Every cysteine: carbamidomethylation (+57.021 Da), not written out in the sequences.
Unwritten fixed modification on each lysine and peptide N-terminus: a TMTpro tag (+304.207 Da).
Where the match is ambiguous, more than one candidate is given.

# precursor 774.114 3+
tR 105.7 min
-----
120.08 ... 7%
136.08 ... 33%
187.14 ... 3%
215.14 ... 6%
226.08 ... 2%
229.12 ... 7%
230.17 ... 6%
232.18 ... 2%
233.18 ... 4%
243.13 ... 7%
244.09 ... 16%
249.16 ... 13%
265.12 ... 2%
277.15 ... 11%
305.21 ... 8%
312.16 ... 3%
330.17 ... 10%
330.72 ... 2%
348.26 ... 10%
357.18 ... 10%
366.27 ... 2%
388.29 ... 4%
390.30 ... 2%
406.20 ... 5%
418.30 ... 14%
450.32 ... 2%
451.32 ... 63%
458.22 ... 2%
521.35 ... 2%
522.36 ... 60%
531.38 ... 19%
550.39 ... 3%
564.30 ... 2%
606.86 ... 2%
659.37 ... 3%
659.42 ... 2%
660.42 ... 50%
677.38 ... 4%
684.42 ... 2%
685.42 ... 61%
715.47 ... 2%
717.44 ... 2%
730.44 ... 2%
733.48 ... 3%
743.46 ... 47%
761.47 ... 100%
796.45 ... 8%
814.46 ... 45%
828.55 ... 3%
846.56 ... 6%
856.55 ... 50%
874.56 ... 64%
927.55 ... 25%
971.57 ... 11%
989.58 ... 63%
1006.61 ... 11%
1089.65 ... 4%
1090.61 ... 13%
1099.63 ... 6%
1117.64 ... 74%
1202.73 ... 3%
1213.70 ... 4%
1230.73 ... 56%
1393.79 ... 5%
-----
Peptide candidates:
* LLETIDQLYLEYAK - near certain
Formula: C96[13C]14H176N18[15N]4O31
Calculated monoisotopic mass: 2319.3223 Da
Explained intensity: 92%
Bond coverage: 13 of 13
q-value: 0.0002
Protein match: Alpha-actinin-1 (Actn1, Q9Z1P2)
Location: 503-516
Taxon: Rattus norvegicus
Observed mass: 2319.320 Da
Order taken from the database: none
Assignments: 136.08 imm Y; 187.14 internal TI-CO; 215.14 internal TI; 229.12 internal ID; 243.13 internal LE; 244.09 internal DQ; 249.16 internal LY-CO; 277.15 internal LY; 305.21 tag ion; 312.16 internal TID-H2O; 330.17 internal TID; 357.18 internal IDQ; 390.30 a1; 406.20 internal YLE; 418.30 b1; 451.32 y1; 458.22 internal TIDQ; 522.36 y2; 531.38 b2; 660.42 b3; 685.42 y3; 733.48 a4; 743.46 b4-H2O; 761.47 b4; 796.45 y4-H2O; 814.46 y4; 846.56 a5; 856.55 b5-H2O; 874.56 b5; 927.55 y5; 971.57 b6-H2O; 989.58 b6; 1089.65 a7; 1090.61 y6; 1099.63 b7-H2O; 1117.64 b7; 1202.73 a8; 1213.70 b8-NH3; 1230.73 b8; 1393.79 b9

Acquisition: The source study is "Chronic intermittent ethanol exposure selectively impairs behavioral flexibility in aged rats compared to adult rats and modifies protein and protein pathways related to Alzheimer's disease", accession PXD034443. Species: Rattus norvegicus. Conditions of this sample: material: hippocampus; time: aged (70 weeks old at start); tmt mix: ethanol gavage and water gavage rats; fraction: 10. The peptides result from digestion with trypsin. The experiment used Q Exactive HF as its mass spectrometer.